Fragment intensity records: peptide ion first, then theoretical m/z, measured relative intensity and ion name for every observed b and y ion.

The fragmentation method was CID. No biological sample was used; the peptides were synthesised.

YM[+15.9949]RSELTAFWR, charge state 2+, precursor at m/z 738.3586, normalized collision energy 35
1. 311.1060/3.7 <b2>
2. 342.1445/6.3 <b5++>
3. 361.1983/10.3 <y2>
4. 397.2214/5.5 <y6++>
5. 449.2104/3.7 <b7++>
6. 467.2071/15.9 <b3>
7. 505.2587/2.3 <y8++>
8. 508.2667/23.1 <y3>
9. 554.2391/6.8 <b4>
10. 558.2631/11.2 <b9++>
11. 579.3038/33.2 <y4>
12. 583.3093/49.6 <y9++>
13. 651.3028/11.4 <b10++>
14. 656.8270/9.2 <y10++>
15. 680.3515/50.7 <y5>
16. 683.2817/64.3 <b5>
17. 793.4355/100.0 <y6>
18. 796.3658/8.4 <b6>
19. 897.4135/14.7 <b7>
20. 922.4781/27.1 <y7>
21. 968.4506/28.3 <b8>
22. 1009.5101/85.9 <y8>
23. 1115.5190/40.8 <b9>
24. 1165.6113/4.9 <y9>
25. 1301.5983/32.0 <b10>
26. 1312.6467/3.1 <y10>

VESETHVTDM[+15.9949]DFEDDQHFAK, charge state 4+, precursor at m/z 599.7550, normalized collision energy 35
1. 183.1128/2.9 <y3++>
2. 218.1499/1.8 <y2>
3. 229.1183/31.5 <b2>
4. 249.1258/1.0 <y6+++>
5. 251.6423/0.4 <y4++>
6. 315.6715/2.6 <y5++>
7. 316.1503/2.8 <b3>
8. 330.4823/0.3 <y8+++>
9. 342.1534/3.0 <b6++>
10. 365.2183/5.2 <y3>
11. 373.1850/7.4 <y6++>
12. 379.5051/0.8 <y9+++>
13. 391.6876/1.7 <b7++>
14. 430.6985/9.2 <y7++>
15. 442.2114/0.8 <b8++>
16. 445.1929/3.4 <b4>
17. 495.2198/4.9 <y8++>
18. 499.7249/3.4 <b9++>
19. 502.2773/5.6 <y4>
20. 505.2015/1.3 <y12+++>
21. 546.2406/2.0 <b5>
22. 568.7540/17.0 <y9++>
23. 571.9069/12.3 <y14+++>
24. 573.2426/6.8 <b10++>
25. 617.5932/4.3 <y15+++>
26. 630.3358/11.5 <y5>
27. 630.7561/11.5 <b11++>
28. 677.9340/1.3 <b17+++>
29. 683.2995/5.0 <b6>
30. 699.7852/12.3 <y11++>
31. 704.2903/3.7 <b12++>
32. 745.3628/11.6 <y6>
33. 750.6358/5.1 <b19+++>
34. 757.2986/10.5 <y12++>
35. 766.3148/100.0 <y19+++>
36. 768.8116/5.9 <b13++>
37. 782.3679/2.7 <b7>
38. 807.8224/16.6 <y13++>
39. 826.3251/4.0 <b14++>
40. 860.3897/8.1 <y7>
41. 883.8385/2.6 <b15++>
42. 925.8862/4.6 <y15++>
43. 976.4100/4.0 <y16++>
44. 989.4323/5.0 <y8>
45. 998.4425/0.8 <b9>
46. 1040.9313/1.4 <y17++>
47. 1089.9315/0.5 <b18++>
48. 1125.4501/0.3 <b19++>
49. 1136.5007/0.2 <y9>
50. 1145.4779/0.3 <b10>
51. 1148.9686/0.1 <y19++>
52. 1251.5277/0.3 <y10>
53. 1398.5631/0.1 <y11>
54. 1407.5732/0.1 <b12>
55. 1536.6158/0.1 <b13>

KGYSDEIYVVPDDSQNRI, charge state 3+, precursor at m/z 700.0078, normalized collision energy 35
1. 276.1266/0.1 <b5++>
2. 288.2030/0.8 <y2>
3. 309.1719/0.1 <y5++>
4. 349.1870/0.2 <b3>
5. 366.6854/0.1 <y6++>
6. 397.1900/0.1 <b7++>
7. 402.2459/2.3 <y3>
8. 424.1989/0.1 <y7++>
9. 436.2191/0.4 <b4>
10. 472.7253/75.0 <y8++>
11. 478.7216/4.6 <b8++>
12. 522.2595/11.7 <y9++>
13. 528.2559/31.7 <b9++>
14. 530.3045/2.2 <y4>
15. 551.2460/1.0 <b5>
16. 571.7936/2.5 <y10++>
17. 577.7900/45.2 <b10++>
18. 617.3365/3.3 <y5>
19. 626.3164/2.7 <b11++>
20. 653.3253/1.6 <y11++>
21. 680.2886/0.9 <b6>
22. 683.8299/2.3 <b12++>
23. 732.3635/3.5 <y6>
24. 741.3434/0.6 <b13++>
25. 784.8594/1.3 <b14++>
26. 793.3727/4.1 <b7>
27. 847.3904/4.4 <y7>
28. 848.8887/2.9 <b15++>
29. 875.4182/0.1 <y15++>
30. 905.9102/1.6 <b16++>
31. 944.4432/100.0 <y8>
32. 956.4360/11.4 <b8>
33. 985.4605/1.8 <y17++>
34. 1043.5116/4.9 <y9>
35. 1055.5044/34.0 <b9>
36. 1142.5801/0.8 <y10>
37. 1154.5729/36.5 <b10>

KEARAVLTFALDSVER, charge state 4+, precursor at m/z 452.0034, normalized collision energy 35
1. 129.5760/0.6 <b2++>
2. 152.5844/0.1 <y2++>
3. 165.0946/0.2 <b3++>
4. 175.1190/8.5 <y1>
5. 186.1116/0.8 <b5+++>
6. 202.1186/1.5 <y3++>
7. 219.1344/0.8 <b6+++>
8. 243.1452/0.9 <b4++>
9. 245.6346/15.1 <y4++>
10. 258.1448/2.6 <b2>
11. 278.6637/1.0 <b5++>
12. 290.5116/0.8 <b8+++>
13. 303.1481/29.1 <y5++>
14. 304.1616/83.4 <y2>
15. 328.1979/1.4 <b6++>
16. 329.1819/1.1 <b3>
17. 339.5344/2.8 <b9+++>
18. 359.6901/24.1 <y6++>
19. 384.7400/5.8 <b7++>
20. 395.2087/8.2 <y7++>
21. 403.2299/32.3 <y3>
22. 435.2638/22.4 <b8++>
23. 439.2505/43.3 <b12+++>
24. 468.7429/58.6 <y8++>
25. 485.2831/1.0 <b4>
26. 490.2620/58.2 <y4>
27. 492.9438/3.4 <y13+++>
28. 516.6229/2.4 <y14+++>
29. 556.3202/3.2 <b5>
30. 559.6370/7.5 <y15+++>
31. 575.8088/1.0 <y10++>
32. 600.8586/90.8 <b11++>
33. 605.2889/100.0 <y5>
34. 625.3430/1.1 <y11++>
35. 655.3886/1.3 <b6>
36. 658.3721/60.2 <b12++>
37. 701.8881/23.5 <b13++>
38. 718.3730/11.8 <y6>
39. 751.4223/0.8 <b14++>
40. 768.4727/0.7 <b7>
41. 774.4307/0.7 <y14++>
42. 789.4101/1.0 <y7>
43. 815.9436/0.1 <b15++>
44. 869.5203/0.4 <b8>
45. 936.4785/0.1 <y8>
46. 1016.5887/0.1 <b9>
47. 1087.6259/0.1 <b10>

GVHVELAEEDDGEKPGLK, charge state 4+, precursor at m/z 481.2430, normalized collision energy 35
1. 147.1128/0.5 <y1>
2. 157.0972/0.5 <b2>
3. 159.1128/1.2 <y3++>
4. 181.4602/0.2 <y5+++>
5. 197.1159/0.2 <b4++>
6. 207.6392/0.5 <y4++>
7. 224.4744/0.1 <y6+++>
8. 260.1969/0.4 <y2>
9. 261.6372/0.9 <b5++>
10. 271.6867/0.5 <y5++>
11. 281.8239/0.2 <y8+++>
12. 294.1561/1.8 <b3>
13. 317.2183/2.1 <y3>
14. 318.1792/7.4 <b6++>
15. 320.1662/0.4 <y9+++>
16. 336.2080/0.4 <y6++>
17. 353.6978/34.4 <b7++>
18. 363.1804/2.6 <y10+++>
19. 364.7187/5.8 <y7++>
20. 393.2245/1.4 <b4>
21. 406.1946/12.2 <y11+++>
22. 414.2711/1.5 <y4>
23. 418.2191/10.9 <b8++>
24. 422.2322/10.8 <y8++>
25. 429.8736/20.9 <y12+++>
26. 467.5683/5.0 <y13+++>
27. 503.5670/0.4 <b14+++>
28. 510.5825/0.4 <y14+++>
29. 522.2671/7.2 <b5>
30. 535.9179/2.7 <b15+++>
31. 540.2538/1.0 <b10++>
32. 542.3661/1.1 <y5>
33. 543.6053/1.2 <y15+++>
34. 544.2669/48.4 <y10++>
35. 589.2916/5.8 <y16+++>
36. 592.6198/0.4 <b17+++>
37. 597.7673/2.2 <b11++>
38. 608.7882/100.0 <y11++>
39. 622.3144/0.9 <y17+++>
40. 626.2780/6.1 <b12++>
41. 635.3511/15.4 <b6>
42. 644.3068/23.2 <y12++>
43. 671.4086/0.8 <y6>
44. 690.7993/0.5 <b13++>
45. 700.8488/1.4 <y13++>
46. 706.3882/11.8 <b7>
47. 728.4301/0.8 <y7>
48. 765.3701/0.5 <y14++>
49. 803.3732/0.1 <b15++>
50. 835.4308/1.6 <b8>
51. 843.4570/0.6 <y8>
52. 888.4260/0.1 <b17++>
53. 958.4840/0.1 <y9>
54. 964.4734/0.1 <b9>